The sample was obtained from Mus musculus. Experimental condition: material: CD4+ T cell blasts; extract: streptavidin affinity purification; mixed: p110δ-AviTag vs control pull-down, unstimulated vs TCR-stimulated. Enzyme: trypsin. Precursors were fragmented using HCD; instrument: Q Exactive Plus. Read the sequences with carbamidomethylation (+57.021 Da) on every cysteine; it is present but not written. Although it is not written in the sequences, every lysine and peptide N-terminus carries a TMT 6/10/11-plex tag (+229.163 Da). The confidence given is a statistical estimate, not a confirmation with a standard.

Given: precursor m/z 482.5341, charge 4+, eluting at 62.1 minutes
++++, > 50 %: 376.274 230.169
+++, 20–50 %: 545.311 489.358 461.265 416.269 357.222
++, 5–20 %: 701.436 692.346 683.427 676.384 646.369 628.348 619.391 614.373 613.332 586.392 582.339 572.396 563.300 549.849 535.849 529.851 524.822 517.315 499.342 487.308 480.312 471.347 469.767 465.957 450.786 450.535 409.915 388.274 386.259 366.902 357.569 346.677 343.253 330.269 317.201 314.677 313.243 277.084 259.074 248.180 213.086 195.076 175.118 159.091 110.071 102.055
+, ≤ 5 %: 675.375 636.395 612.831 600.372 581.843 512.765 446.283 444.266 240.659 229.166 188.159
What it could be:
1. SVEM[Oxidation]LKEM[Oxidation]IK, 99%
PTMs: oxidation on M4 and oxidation on M8; Formula: C76[13C]12H154N15[15N]3O24S2; Intensity explained: 47%; Backbone bonds with an ion: 8 of 9; Taxon: Mus musculus; Residues whose order the peaks leave open: L5-K6
Assigned peaks: y1 +K at 376.274 | y2 +I at 489.358 | y3 +M[Oxidation] at 636.395 | b1 +S at 317.201 | b2 +V at 416.269 | b3 +E at 545.311 | b4 +M[Oxidation] at 692.346 | b6(2+) +LK at 581.843 | b7(2+) +E at 646.369 | y2-H2O at 471.347 | y3-CH4SO at 572.396 | y4-CH4SO at 701.436 | b4-CH4SO at 628.348 | a2 at 388.274 | a3 at 517.315 | imm(E) at 102.055 | intact tag at 230.169